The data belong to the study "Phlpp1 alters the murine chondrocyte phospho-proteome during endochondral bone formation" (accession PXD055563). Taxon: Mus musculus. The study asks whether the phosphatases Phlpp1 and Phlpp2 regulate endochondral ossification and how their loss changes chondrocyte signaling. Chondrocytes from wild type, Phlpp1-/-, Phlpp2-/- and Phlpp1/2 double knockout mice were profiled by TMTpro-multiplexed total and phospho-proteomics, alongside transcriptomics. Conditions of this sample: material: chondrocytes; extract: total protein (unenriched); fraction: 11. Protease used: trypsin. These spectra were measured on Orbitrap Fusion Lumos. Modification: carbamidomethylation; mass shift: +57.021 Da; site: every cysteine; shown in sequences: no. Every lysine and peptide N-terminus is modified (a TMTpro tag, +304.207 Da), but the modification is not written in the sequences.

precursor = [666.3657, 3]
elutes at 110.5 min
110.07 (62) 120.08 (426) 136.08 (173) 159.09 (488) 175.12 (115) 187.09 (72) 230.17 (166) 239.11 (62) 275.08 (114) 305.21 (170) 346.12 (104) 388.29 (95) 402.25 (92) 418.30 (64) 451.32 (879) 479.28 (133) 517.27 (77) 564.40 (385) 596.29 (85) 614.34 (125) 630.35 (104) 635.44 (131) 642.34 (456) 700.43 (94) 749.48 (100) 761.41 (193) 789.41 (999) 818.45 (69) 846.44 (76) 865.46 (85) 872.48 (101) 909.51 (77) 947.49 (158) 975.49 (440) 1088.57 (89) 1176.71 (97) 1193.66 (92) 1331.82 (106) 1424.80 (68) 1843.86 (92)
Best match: SSYFWLCNALK
Assignment confidence: 0.99
Modifications: only the fixed ones | Chemical formula: C81[13C]14H143N17[15N]4O23S | Error: +0.8 ppm | Intensity explained: 75% | Cleavages seen: 9 of 10 | Protein's organism: Mus musculus | Order not shown by the fragments: S1-S2
Fragment annotation: {"120.08": "F immonium", "136.08": "Y immonium", "159.09": "W immonium", "275.08": "CN internal", "305.21": "cleaved tag", "346.12": "CNA internal", "451.32": "y1+", "479.28": "b2+", "564.40": "y2+", "614.34": "a3+", "635.44": "y3+", "642.34": "b3+", "749.48": "y4+", "761.41": "a4+", "789.41": "b4+", "909.51": "y5+", "947.49": "a5+", "975.49": "b5+", "1088.57": "b6+"}